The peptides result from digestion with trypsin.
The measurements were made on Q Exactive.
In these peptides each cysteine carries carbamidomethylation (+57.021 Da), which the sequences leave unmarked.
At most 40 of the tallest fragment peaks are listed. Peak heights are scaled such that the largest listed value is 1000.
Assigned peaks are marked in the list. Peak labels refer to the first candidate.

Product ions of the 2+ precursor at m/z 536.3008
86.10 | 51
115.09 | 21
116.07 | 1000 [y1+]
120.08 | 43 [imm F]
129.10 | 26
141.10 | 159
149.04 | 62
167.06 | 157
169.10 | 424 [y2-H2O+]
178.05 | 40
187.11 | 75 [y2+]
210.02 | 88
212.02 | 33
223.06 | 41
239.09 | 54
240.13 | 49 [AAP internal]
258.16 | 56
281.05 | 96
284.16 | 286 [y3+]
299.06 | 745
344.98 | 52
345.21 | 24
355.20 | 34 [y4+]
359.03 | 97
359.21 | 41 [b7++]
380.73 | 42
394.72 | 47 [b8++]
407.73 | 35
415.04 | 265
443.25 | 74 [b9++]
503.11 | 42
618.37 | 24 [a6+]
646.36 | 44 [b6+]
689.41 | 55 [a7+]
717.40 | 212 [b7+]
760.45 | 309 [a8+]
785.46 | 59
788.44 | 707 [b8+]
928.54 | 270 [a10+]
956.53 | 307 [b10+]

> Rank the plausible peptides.
FRVGSVAAPAP (0.99)